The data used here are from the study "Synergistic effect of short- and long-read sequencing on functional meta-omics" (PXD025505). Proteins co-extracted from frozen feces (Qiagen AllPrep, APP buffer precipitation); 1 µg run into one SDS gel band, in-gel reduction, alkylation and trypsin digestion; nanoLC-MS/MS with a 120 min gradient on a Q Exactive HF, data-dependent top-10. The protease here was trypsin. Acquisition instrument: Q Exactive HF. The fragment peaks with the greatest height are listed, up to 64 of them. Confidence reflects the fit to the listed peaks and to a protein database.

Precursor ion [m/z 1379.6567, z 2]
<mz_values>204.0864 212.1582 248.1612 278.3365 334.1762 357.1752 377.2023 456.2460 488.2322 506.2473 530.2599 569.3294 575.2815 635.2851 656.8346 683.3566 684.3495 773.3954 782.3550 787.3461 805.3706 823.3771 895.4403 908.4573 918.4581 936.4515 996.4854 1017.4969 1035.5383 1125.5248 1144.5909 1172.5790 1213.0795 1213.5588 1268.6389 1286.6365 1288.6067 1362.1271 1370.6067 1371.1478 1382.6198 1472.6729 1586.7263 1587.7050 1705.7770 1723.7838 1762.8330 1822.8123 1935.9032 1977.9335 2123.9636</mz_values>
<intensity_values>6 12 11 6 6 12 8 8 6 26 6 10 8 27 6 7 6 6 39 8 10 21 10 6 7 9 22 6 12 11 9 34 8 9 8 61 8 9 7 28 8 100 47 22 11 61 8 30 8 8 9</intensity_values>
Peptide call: YGITGTTEIVHNPSYETLFEEETK
Match confidence: 99%
Molecular formula: C123H184N28O44; Monoisotopic mass: 2757.3021 Da; Backbone bonds with an ion: 15 of 23; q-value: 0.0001; Measured neutral mass: 2757.299 Da
Fragment assignments:
* 248.1612 = y2
* 334.1762 = b3
* 377.2023 = y3
* 488.2322 = y4-H2O
* 506.2473 = y4
* 575.2815 = b6-H2O
* 635.2851 = y5
* 683.3566 = b13-H2O²⁺
* 782.3550 = y6
* 805.3706 = b8-H2O
* 823.3771 = b8
* 895.4403 = y7
* 918.4581 = b9-H2O
* 936.4515 = b9
* 996.4854 = y8
* 1035.5383 = b10
* 1125.5248 = y9
* 1144.5909 = a11
* 1172.5790 = b11
* 1213.0795 = y21²⁺
* 1268.6389 = b12-H2O
* 1286.6365 = b12
* 1288.6067 = y10
* 1371.1478 = parent-NH3²⁺
* 1472.6729 = y12
* 1586.7263 = y13
* 1705.7770 = y14-H2O
* 1723.7838 = y14
* 1762.8330 = b16
* 1935.9032 = y16